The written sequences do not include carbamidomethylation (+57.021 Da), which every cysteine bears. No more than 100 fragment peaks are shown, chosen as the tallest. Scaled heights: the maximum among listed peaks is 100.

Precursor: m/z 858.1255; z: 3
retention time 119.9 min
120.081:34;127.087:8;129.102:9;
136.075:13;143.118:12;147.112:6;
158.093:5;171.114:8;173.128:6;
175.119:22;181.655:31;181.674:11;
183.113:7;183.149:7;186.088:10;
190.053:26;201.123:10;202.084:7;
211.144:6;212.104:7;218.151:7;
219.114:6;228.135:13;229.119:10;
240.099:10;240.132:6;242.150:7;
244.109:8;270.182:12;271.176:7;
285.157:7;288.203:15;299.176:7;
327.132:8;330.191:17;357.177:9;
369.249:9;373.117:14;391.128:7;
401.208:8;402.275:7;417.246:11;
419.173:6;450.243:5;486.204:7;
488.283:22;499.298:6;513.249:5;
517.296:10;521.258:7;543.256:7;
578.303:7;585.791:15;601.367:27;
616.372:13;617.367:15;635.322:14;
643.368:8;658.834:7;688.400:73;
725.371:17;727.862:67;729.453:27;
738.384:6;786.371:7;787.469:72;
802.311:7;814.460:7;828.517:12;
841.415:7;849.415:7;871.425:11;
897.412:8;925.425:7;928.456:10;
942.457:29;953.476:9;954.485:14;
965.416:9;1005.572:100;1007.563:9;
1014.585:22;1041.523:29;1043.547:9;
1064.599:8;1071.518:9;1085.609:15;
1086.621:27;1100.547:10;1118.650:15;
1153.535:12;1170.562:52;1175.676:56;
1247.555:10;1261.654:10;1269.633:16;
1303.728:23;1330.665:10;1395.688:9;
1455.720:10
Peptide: IGVVDQGSDAVEVQGLFAVSLAELR
Match confidence: near certain
Modified residues: none | Error: +0.1 ppm | Matched intensity: 51% | Bond coverage: 18 of 24 | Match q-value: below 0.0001 | Protein's organism: Mycobacterium tuberculosis | Precursor neutral mass: 2571.355 Da | Order not shown by the fragments: I1-G2, D5-D9, F17-A18
Annotation: 120.081 (immonium F), 143.118 (a2), 158.093 (y1-17), 171.114 (b2), 173.128 (internal SL-28), 175.119 (y1), 183.113 (internal SL-18), 186.088 (internal QG), 201.123 (internal SL), 219.114 (internal FA), 228.135 (internal VQ), 229.119 (internal VE), 270.182 (b3), 271.176 (y2-17), 285.157 (internal VQG), 288.203 (y2), 357.177 (internal EVQ), 369.249 (b4), 417.246 (y3), 488.283 (y4), 601.367 (y5), 643.368 (y12-18^2), 688.400 (y6), 738.384 (b8-18), 787.469 (y7), 871.425 (b9), 925.425 (b10-17), 942.457 (b10), 1005.572 (y9), 1041.523 (b11), 1118.650 (y10), 1153.535 (b12-17), 1170.562 (b12), 1175.676 (y11), 1269.633 (b13), 1303.728 (y12)
Likely interfering peptide: GWTTCNYVVASNMADAVLVDLAAK (3+, m/z 857.09): 147.112 (y1), 218.151 (y2), 244.109 (b2), 517.296 (y5), 729.453 (y7), 828.517 (y8), 1014.585 (y10)

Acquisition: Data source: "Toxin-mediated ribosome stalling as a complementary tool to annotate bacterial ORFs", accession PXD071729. Sample organism: Mycobacterium tuberculosis H37Rv. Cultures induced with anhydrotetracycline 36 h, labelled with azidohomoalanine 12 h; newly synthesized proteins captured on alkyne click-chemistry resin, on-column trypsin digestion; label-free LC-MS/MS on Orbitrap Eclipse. The protease here was trypsin. Data acquired on Orbitrap Eclipse.